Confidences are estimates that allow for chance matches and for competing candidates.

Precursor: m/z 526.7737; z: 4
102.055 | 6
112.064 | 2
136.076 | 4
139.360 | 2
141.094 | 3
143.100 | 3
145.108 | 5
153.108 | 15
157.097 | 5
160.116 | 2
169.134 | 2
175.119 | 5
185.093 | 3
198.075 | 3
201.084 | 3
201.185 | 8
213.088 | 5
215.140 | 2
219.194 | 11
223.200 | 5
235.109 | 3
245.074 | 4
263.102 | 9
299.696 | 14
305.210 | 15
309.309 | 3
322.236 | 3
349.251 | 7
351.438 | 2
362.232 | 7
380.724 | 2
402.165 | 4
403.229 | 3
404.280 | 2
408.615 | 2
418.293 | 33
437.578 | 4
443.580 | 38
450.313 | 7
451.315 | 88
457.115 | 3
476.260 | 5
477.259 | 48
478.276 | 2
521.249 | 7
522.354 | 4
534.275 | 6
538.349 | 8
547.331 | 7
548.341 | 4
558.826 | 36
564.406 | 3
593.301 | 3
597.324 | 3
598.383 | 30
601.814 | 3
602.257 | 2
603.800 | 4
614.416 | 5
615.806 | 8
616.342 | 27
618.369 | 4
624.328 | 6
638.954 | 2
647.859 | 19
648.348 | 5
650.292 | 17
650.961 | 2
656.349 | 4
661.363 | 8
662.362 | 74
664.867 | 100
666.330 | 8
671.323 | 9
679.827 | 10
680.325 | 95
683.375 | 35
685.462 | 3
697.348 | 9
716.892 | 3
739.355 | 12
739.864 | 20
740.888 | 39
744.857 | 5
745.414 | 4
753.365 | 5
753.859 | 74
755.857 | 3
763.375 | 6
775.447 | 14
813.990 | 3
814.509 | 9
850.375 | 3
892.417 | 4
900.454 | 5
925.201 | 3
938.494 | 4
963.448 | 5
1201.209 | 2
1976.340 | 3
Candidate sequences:
1. (+304.21)-GDFDATRYEFFK(+304.21), 90%
Molecular formula: C84[13C]14H142N22[15N]2O27
Monoisotopic mass: 2103.0887 Da
Matched intensity: 45%
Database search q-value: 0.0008
Protein: Cathepsin propeptide inhibitor domain-containing protein (PTTT1_LOCUS477, A0A8J9S156)
Location: 69-80
Protein's organism: Phaeodactylum tricornutum
Order not shown by the fragments: T6-R7
Fragment assignments:
mz,ion
451.315,y1
598.383,y2
299.696,y2^2
647.859,y7^2
683.375,y8^2
740.888,y9^2
362.232,b1
477.259,b2
624.328,b3
739.355,b4
534.275,b7^2
615.806,b8^2
680.325,b9^2
753.859,b10^2
671.323,b9-H2O^2
744.857,b10-H2O^2
235.109,internal DF-CO
263.102,internal DF
102.055,imm(E)
136.076,imm(Y)
305.210,cleaved tag

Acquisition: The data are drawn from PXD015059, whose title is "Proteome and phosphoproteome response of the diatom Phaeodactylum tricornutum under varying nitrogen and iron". Species: Phaeodactylum tricornutum. Digestion protease: trypsin. The measurements were made on LTQ Orbitrap Velos.